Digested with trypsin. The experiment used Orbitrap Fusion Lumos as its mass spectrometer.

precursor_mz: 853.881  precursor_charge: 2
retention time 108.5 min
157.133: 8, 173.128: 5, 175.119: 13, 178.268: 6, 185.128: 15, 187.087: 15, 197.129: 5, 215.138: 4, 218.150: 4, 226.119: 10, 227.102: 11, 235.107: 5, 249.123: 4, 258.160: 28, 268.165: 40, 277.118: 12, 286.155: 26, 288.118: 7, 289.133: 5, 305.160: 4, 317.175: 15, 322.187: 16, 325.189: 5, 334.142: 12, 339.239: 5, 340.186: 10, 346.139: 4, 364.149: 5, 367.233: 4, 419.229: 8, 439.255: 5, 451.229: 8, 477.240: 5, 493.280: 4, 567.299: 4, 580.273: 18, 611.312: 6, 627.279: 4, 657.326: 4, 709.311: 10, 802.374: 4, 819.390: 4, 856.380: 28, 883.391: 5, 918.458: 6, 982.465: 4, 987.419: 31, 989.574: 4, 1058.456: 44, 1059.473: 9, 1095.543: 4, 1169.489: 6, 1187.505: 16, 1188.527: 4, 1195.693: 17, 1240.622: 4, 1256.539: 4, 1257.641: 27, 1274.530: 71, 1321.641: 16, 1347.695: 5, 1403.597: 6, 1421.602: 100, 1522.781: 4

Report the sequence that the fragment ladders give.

The precursor is at m/z 853.881, its charge is 2+, and its neutral mass is 1705.747 Da.

Take water plus a proton (19.018) as the start and read the y series from the C-terminus:
y1 175.119: +156.101 = R
y2 322.187: +147.068 = F
y3 451.229: +129.042 = E
y4 580.273: +129.044 = E
y5 709.311: +129.038 = E
y6 856.380: +147.069 = F
y7 987.419: +131.039 = M
y8 1058.456: +71.037 = A
y9 1187.505: +129.049 = E
y10 1274.530: +87.025 = S
y11 1421.602: +147.072 = F
Final y -> MH+: 285.15 = a mass that would fit E + R, or V + W

Stepping through the b ions from the N-terminus, beginning from a proton (1.007):
b2 286.155: +285.148 = a mass that would fit E + R, or V + W
b(n) 1256.539: +970.384 = an unassigned stretch
Difference between MH+ less water and the last b ion: 432.21 = an unassigned stretch

What the steps support is (285.148 Da)FSEAMFEEEFR; they leave the rest open.

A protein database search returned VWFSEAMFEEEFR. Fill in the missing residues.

Gap 285.148 -> VW (285.148)
The peptide's calculated mass is 1705.745 Da.

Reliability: secure
Peak identities: y1 175.119 | internal FS 235.107 | internal FE-28 249.123 | a2 258.160 | internal FE 277.118 | b2 286.155 | internal SEA 288.118 | y2-17 305.160 | y2 322.187 | internal FSE-18 346.139 | internal FSE 364.149 | y3 451.229 | y4 580.273 | y5 709.311 | y6 856.380 | y7 987.419 | y8 1058.456 | y9-18 1169.489 | y9 1187.505 | b10 1256.539 | y10 1274.530 | y11-18 1403.597 | y11 1421.602